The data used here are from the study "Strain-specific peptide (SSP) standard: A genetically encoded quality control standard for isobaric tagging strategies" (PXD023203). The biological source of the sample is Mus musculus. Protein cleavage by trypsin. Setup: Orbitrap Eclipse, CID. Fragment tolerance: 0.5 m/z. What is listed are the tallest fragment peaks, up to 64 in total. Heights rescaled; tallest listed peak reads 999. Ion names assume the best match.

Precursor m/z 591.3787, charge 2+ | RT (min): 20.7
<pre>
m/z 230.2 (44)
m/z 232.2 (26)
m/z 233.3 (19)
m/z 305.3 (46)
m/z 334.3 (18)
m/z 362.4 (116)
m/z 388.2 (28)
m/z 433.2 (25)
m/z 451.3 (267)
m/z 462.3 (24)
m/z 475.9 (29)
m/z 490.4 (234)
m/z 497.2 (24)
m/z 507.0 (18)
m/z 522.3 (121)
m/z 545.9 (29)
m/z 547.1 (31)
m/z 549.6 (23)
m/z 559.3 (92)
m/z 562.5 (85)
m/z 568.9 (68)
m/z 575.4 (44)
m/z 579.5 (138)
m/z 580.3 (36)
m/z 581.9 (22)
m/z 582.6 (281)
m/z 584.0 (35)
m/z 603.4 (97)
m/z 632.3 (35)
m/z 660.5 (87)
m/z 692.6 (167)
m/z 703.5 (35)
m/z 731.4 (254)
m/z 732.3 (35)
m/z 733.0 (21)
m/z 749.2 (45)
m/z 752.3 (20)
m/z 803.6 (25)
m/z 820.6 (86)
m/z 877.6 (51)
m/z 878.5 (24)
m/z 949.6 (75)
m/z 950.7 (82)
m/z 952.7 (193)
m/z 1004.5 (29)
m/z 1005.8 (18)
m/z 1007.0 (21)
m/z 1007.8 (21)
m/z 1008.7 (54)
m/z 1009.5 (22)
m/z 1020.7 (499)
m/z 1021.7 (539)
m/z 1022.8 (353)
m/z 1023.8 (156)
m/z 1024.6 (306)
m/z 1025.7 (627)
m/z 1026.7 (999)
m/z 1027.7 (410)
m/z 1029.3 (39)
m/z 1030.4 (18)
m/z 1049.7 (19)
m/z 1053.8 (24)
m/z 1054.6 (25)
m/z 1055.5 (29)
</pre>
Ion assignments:
334.3	a(1)
362.4	b(1)
451.3	y(1)
462.3	a(3)
490.4	b(3)
522.3	y(2)
562.5	y(3)-NH3
579.5	y(3)
580.3	y(3) iso1
582.6	p-H2O++
603.4	b(4)
660.5	b(5)
692.6	y(4)
703.5	a(6)
731.4	b(6)
732.3	b(6) iso1
803.6	y(6)-NH3
820.6	y(6)
Proposed peptide: [TMTpro]-GAGLGAK[TMTpro]
Confidence in the match: 99%
Alternatives: none close
Modified residues: a TMTpro tag on the N-terminus and a TMTpro tag on K7 | Elemental formula: C40[13C]14H94N10[15N]4O14 | Matched intensity: 28% | Bonds covered: 5 of 6 | Protein: RNA-binding protein 5 (Rbm5, Q91YE7) | Species: Mus musculus | Neutral mass: 1180.743 Da | Order taken from the database: A2-G3